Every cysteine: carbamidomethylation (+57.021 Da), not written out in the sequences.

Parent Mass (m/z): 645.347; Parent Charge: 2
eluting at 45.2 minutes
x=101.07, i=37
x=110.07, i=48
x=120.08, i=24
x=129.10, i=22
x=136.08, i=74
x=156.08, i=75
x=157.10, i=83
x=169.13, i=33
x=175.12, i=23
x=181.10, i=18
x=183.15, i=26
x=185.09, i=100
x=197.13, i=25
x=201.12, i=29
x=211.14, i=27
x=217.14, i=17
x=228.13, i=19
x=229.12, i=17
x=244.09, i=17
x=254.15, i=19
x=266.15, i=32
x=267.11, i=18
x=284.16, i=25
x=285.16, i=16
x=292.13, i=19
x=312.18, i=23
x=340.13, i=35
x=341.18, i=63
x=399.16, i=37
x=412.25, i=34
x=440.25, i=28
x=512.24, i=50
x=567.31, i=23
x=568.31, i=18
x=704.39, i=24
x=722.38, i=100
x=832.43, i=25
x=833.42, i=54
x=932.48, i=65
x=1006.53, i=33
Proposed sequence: SPVGVQPILNEH 0.99
PTMs: none | Bond coverage: 8 of 11 | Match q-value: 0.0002 | Neutral mass: 1288.679 Da | Cleavage: one end was not made by the enzyme | Order not shown by the fragments: S1-P2, P7-I8, N10-E11
Matched peaks:
* 101.07 = immonium Q
* 110.07 = immonium H
* 156.08 = y1
* 157.10 = a2
* 169.13 = int. PV-28
* 183.15 = int. PI-28
* 185.09 = b2
* 197.13 = int. PV
* 211.14 = int. PI
* 228.13 = int. VQ
* 244.09 = int. NE
* 254.15 = int. PVG
* 266.15 = b3-18
* 267.11 = y2-18
* 284.16 = b3
* 285.16 = int. GVQ
* 341.18 = b4
* 399.16 = y3
* 412.25 = a5
* 440.25 = b5
* 512.24 = y4
* 567.31 = int. PILNE
* 568.31 = b6
* 722.38 = y6
* 832.43 = y7-18
* 833.42 = y7-17
* 932.48 = y8-17
* 1006.53 = y9

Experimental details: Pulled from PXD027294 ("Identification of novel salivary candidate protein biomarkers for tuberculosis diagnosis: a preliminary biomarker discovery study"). Sample species: Homo sapiens. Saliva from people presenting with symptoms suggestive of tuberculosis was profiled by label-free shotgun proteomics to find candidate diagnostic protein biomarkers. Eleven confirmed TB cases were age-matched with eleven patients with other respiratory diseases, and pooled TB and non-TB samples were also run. Sample conditions: material: saliva. Cleaved with trypsin. Instrument used: Q Exactive. Fragmentation used: HCD.